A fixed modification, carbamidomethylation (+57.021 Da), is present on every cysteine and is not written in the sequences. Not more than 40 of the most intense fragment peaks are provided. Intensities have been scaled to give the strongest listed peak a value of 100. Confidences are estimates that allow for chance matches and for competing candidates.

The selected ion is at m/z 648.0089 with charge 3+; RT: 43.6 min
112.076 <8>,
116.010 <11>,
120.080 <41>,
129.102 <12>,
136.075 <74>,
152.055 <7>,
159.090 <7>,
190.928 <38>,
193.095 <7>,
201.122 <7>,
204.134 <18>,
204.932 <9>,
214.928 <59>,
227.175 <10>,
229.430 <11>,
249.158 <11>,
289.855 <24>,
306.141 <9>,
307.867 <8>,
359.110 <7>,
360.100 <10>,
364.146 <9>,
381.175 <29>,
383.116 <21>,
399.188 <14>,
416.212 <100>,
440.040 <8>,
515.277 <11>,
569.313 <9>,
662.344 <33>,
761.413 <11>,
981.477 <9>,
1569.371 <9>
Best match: YIQTVWGLGYVFVPDGK (prob. 0.90)
PTMs: none | Molecular formula: C95H136N20O24 | Error: +0.6 ppm | Bonds covered: 5 of 16 | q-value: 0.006 | Protein's organism: Vibrio cholerae
Fragment assignments: 120.080 imm F, 129.102 y1-H2O, 136.075 imm Y, 159.090 imm W, 201.122 int(TV), 204.134 y2, 249.158 a2, 399.188 y4-NH3, 416.212 y4, 515.277 y5, 662.344 y6, 761.413 y7

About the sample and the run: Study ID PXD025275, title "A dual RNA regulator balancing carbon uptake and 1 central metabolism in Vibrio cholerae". The sample comes from Vibrio cholerae O1 biovar El Tor str. N16961. Recorded for this sample: material: cell lysate immunoprecipitate; genotype: wild type with empty vector control; treatment: anti-FLAG pull-down; medium: LB; time: mid-log phase. Cleaved with trypsin. Fragment spectra were generated by HCD and measured on Q Exactive Plus.